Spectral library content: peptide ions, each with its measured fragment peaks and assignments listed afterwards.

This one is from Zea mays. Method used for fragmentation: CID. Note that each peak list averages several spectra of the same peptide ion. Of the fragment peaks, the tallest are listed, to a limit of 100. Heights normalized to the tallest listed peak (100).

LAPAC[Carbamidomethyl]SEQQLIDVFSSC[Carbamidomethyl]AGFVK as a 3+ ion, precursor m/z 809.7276
342.195 10 internal-LID
371.220 11
401.149 9
409.125 10
449.181 9
462.262 57
466.254 24
474.192 9
483.224 11
493.214 14 y9-NH3(2+)
501.732 10 y9(2+)
502.729 10
506.212 9
513.241 15 b5
517.198 10
521.300 20 y5
549.765 15
551.273 9 y10(2+)
561.328 100
589.275 12
600.275 16 b6
608.771 19 y11(2+)
611.256 9
611.302 10
616.230 12
649.769 9
659.384 9
660.825 13
664.312 19 y6-NH3
665.279 14
671.323 9
673.265 10
674.414 82
681.269 9
681.319 18 y6
688.367 13
688.622 10
689.383 10
691.347 11
694.959 12
699.332 14
717.377 14
729.317 12 b7
740.305 10
741.040 10
741.370 25
757.915 13
759.418 10
764.714 9
767.867 9
768.354 31 y7
769.367 15 y7+i
771.110 10
771.373 13
784.290 10
801.314 21
801.909 13
802.469 54
803.367 13
803.718 9 precursor-H2O(3+)
811.689 22
811.938 9
812.376 18
846.712 10
852.915 11
855.387 64 y8
857.376 25 b8
888.368 12
891.402 9
914.396 15
915.551 16
916.553 17
919.428 10
946.975 22
968.377 10
976.591 10
984.447 12 y9-H2O
985.435 39 b9
995.529 10
1000.002 10
1001.481 10
1002.458 47 y9
1005.425 26
1005.913 31
1006.430 30
1032.436 12
1036.542 9
1040.938 56
1083.998 10
1089.493 10
1097.477 52
1098.526 22 b10
1101.530 17 y10
1142.500 11
1161.519 17
1162.006 27
1197.542 9
1216.556 41 y11
1219.050 10
1327.622 17
Posterior probability: 99%